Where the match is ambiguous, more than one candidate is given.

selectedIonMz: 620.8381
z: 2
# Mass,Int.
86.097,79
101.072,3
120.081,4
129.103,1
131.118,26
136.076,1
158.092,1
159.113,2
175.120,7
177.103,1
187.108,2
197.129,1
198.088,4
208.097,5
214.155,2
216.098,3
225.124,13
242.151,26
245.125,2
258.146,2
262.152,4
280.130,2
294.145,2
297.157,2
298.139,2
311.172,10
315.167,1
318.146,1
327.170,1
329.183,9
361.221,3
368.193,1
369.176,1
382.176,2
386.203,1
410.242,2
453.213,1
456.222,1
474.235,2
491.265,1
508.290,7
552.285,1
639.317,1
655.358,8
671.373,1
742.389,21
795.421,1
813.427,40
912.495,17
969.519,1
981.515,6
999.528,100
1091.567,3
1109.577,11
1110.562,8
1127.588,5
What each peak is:
175.120,y1+ +R
262.152,y2+ +S
361.221,y3+ +V
508.290,y4+ +F
655.358,y5+ +F
742.389,y6+ +S
813.427,y7+ +A
912.495,y8+ +V
999.528,y9+ +S
1127.588,y10+ +Q
242.151,b2+ +IQ
329.183,b3+ +S
158.092,y1-NH3+
245.125,y2-NH3+
491.265,y4-NH3+
795.421,y7-H2O+
981.515,y9-H2O+
1109.577,y10-H2O+
1110.562,y10-NH3+
225.124,b2-NH3+
311.172,b3-H2O+
410.242,b4-H2O+
214.155,a2+
159.113,int. SV-CO
187.108,int. SV
198.088,int. QS-H2O
216.098,int. QS
258.146,int. SVA
297.157,int. QSV-H2O
315.167,int. QSV
382.176,int. SFF
386.203,int. QSVA
453.213,int. ASFF
86.097,immonium L/I
101.072,immonium Q
120.081,immonium F
First choice: IQSVASFFVSR, 0.99
Modified residues: none
Monoisotopic mass: 1239.6612 Da
Mass error: +0.4 ppm
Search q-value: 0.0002
From protein: Transaldolase (tal2, A0ABY3ZE15)
Residues: 196-206
Organism: Streptomyces rimosus
Observed mass: 1239.662 Da

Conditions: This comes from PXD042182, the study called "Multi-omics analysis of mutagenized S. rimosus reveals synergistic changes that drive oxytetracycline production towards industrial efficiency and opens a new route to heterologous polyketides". The origin of the sample is Streptomyces rimosus subsp. rimosus. Recorded for this sample: material: cells. Digest: trypsin. Mass spectrometer: Q Exactive HF. Processing: isotope clusters collapsed and converted to charge 1; other peaks left as measured.